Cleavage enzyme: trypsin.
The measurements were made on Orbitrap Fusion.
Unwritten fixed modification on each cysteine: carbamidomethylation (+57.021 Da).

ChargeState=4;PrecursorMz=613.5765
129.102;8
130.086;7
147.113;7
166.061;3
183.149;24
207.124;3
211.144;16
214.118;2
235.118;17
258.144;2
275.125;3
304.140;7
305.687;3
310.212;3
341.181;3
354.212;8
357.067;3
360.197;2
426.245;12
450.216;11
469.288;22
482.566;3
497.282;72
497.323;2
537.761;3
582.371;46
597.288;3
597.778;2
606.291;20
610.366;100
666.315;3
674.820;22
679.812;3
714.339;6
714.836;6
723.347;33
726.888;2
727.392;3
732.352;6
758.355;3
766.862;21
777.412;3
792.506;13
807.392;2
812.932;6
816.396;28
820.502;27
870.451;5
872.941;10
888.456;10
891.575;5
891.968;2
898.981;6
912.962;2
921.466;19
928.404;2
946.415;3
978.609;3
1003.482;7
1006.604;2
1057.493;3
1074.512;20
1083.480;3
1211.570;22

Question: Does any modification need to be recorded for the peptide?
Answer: None to report.

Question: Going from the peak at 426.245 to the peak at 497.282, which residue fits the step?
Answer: It works out to 71.037, which fits alanine (A) (residue mass 71.037).

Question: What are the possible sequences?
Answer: RPTAAIPIVSPHHADRPANSSEK
Confidence in the match: confident, 99%
Other contenders: -

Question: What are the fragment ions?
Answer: 610.366 = b6; 497.282 = b5; 582.371 = a6; 723.347 = y13^2+; 816.396 = y15^2+; 820.502 = b8; 183.149 = IP-28 internal; 469.288 = a5; 674.820 = y12^2+; 1211.570 = y11; 766.862 = y14^2+; 606.291 = y11^2+; 1074.512 = y10; 921.466 = y17^2+; 235.118 = PH internal; 211.144 = IP internal; 792.506 = a8; 426.245 = b4; 450.216 = y4; 872.941 = y16^2+; 888.456 = y8; 129.102 = y1-18; 354.212 = b7^2+; 147.113 = y1; 130.086 = y1-17; 1003.482 = y9; 714.836 = y13-17^2+; 714.339 = y7-18; 732.352 = y7; 597.288 = y11-18^2+; 482.566 = y13^3+; 305.687 = b6^2+; 758.355 = y14-17^2+; 310.212 = PIV internal; 537.761 = y10^2+; 978.609 = a10; 207.124 = PH-28 internal; 341.181 = PTAA internal; 275.125 = HH internal; 1057.493 = y10-17; 1006.604 = b10; 807.392 = y15-18^2+; 597.778 = y11-17^2+; 258.144 = y2-18

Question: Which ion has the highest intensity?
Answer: Identity of m/z 610.366: b6 - the first 6 residues (RPTAAI), charge 1+.

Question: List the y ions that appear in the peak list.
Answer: y1, y4, y7, y8, y9, y10, y11, y12, y13, y14, y15, y16 and y17.